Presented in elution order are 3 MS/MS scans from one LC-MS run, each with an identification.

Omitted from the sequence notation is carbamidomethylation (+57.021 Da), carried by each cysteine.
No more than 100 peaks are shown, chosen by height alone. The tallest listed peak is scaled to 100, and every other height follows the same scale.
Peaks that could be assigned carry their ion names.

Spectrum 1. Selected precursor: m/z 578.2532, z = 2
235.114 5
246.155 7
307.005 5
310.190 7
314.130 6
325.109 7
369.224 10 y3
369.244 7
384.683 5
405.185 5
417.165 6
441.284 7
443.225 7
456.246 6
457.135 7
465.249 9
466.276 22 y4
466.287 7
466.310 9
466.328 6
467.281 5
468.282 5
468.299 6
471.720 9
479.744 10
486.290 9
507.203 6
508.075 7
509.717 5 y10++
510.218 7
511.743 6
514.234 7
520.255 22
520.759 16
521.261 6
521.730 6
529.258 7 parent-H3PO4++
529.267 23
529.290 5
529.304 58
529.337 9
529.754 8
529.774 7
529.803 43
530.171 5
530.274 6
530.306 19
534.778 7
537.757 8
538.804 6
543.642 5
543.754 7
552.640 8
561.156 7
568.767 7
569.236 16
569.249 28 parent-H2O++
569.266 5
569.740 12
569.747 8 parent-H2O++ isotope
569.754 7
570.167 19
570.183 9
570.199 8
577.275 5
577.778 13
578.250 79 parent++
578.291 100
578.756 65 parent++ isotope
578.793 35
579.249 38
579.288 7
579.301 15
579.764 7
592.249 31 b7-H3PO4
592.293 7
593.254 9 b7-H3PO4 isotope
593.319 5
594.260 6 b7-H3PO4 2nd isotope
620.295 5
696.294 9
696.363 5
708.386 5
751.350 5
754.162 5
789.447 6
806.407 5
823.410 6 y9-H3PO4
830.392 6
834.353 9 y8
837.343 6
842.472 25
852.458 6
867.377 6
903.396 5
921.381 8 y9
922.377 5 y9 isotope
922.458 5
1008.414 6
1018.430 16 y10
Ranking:
#1 HPSGGSS[+79.9663]PPPR	0.85
#2 HPSGGS[+79.9663]SPPPR	0.15
The peaks do not settle the modification site.
Molecular formula: C45H71N16O18P
Cleavages seen: 5 of 10
Protein's organism: Homo sapiens
Observed mass: 1154.492 Da

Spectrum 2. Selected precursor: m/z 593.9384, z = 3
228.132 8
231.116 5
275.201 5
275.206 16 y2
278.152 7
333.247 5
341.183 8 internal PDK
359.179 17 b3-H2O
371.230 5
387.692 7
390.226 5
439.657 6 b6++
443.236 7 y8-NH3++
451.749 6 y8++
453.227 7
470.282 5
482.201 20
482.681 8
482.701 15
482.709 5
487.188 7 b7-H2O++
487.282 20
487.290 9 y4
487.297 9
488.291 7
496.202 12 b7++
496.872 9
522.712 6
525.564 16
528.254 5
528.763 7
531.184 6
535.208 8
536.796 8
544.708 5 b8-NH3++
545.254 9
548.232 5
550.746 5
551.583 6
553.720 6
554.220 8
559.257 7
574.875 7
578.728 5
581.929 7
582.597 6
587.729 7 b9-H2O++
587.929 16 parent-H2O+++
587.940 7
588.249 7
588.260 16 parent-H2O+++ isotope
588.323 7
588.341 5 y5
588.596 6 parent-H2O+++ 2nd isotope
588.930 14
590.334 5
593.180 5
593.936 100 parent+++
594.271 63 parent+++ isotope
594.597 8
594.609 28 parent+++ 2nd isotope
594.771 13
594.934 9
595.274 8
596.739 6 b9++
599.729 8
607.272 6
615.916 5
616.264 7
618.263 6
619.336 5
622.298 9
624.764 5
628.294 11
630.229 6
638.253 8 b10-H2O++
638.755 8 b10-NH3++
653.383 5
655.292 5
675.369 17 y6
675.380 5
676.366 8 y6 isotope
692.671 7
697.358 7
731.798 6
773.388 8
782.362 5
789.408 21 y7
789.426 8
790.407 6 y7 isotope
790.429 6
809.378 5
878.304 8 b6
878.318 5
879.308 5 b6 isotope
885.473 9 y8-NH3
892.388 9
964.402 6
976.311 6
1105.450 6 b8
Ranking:
#1 [-17.0265]-QKHEY[+79.9663]ELNSTPDKK	0.90
Molecular formula: C74H115N20O29P
Cleavages seen: 6 of 13
Protein's organism: Homo sapiens
Observed mass: 1778.793 Da

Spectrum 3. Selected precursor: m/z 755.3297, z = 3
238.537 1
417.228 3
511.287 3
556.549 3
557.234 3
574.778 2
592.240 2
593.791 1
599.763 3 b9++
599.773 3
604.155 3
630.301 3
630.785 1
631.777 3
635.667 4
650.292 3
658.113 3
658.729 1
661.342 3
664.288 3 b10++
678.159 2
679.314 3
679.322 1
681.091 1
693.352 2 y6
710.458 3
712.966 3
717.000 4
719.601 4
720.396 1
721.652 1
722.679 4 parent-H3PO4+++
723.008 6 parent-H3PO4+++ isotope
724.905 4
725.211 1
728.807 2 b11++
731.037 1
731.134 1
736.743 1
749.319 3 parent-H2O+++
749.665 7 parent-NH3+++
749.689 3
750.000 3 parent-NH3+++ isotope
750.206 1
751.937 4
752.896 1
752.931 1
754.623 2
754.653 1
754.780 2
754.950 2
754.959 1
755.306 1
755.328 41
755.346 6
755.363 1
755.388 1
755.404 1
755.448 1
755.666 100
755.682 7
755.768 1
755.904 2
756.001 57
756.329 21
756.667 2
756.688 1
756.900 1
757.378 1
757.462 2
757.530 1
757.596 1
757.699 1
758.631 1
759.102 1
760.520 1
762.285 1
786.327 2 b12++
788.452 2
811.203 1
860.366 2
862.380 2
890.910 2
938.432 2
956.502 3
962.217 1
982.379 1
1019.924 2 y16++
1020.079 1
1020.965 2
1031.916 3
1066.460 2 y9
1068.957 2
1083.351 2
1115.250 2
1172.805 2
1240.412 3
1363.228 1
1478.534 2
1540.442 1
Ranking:
#1 KPY[+79.9663]RIESDEEEDFENVGK	0.90
Molecular formula: C94H143N24O39P
Cleavages seen: 5 of 17
Protein's organism: Homo sapiens
Observed mass: 2262.967 Da

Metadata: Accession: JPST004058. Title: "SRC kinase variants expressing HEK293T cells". The analysed material came from Homo sapiens. Conditions of this sample: strain: HEK293T; material: cell lysate; extract: TiO2 phosphopeptide enrichment. Digested with trypsin.